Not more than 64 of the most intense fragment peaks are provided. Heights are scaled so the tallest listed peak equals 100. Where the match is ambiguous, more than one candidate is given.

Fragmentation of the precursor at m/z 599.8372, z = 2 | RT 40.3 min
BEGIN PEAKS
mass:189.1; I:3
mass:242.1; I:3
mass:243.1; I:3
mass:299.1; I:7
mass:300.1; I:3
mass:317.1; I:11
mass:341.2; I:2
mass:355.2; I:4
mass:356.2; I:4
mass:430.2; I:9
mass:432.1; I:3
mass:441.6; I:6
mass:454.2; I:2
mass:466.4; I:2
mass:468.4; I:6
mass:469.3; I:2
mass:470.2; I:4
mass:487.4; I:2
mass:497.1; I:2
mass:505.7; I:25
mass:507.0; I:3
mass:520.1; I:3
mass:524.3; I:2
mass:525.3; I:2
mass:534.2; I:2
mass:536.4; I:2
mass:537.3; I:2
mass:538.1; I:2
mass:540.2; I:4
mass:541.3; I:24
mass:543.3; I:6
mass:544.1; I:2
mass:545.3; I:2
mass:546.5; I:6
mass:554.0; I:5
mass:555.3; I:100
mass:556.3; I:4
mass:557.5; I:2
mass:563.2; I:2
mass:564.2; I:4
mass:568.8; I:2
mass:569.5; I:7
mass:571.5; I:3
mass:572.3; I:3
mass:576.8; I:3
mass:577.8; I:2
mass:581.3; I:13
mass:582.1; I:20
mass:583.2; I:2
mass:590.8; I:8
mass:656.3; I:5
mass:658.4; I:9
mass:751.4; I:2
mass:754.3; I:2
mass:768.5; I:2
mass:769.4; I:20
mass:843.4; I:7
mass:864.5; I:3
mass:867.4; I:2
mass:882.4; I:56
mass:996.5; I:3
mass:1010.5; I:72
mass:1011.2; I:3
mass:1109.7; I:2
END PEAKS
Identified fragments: 189.1 y2 +VA; 317.1 y3 +Q; 430.2 y4 +I; 543.3 y5 +L; 658.4 y6 +D; 843.4 y8 +GQ; 243.1 b2 +LE; 356.2 b3 +I; 541.3 b5 +GQ; 656.3 b6 +D; 769.4 b7 +L; 882.4 b8 +I; 1010.5 b9 +Q; 299.1 y3-H2O; 525.3 y5-H2O; 768.5 y7-H2O; 524.3 b5-NH3; 751.4 b7-H2O; 864.5 b8-H2O; 590.8 prec-H2O 2+; 544.1 y5 iso1
Sequence: LEIGQDLIQVA (secure)
Chemical formula: C53H91N13O18
Theoretical neutral mass: 1197.6605 Da
Precursor mass error: -0.5 ppm
Explained intensity: 48%
Bond coverage: 7 of 10
Protein match: Collagen alpha-3(VI) chain (COL6A3, P12111)
Position in protein: 475-485
Observed mass: 1197.660 Da
Cleavage: one end was not made by the enzyme

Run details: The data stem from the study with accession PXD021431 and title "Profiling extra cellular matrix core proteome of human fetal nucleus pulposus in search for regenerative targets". The sample originates from Homo sapiens. Experimental condition: material: nucleus pulposus tissue; extract: total protein (RIPA and 2% SDS), SDS-PAGE pre-fractionated. Protease used: trypsin. Peptides were fragmented with CID and the spectra were recorded on LTQ Orbitrap Velos. The fragment scans are low resolution (about ±0.5 m/z).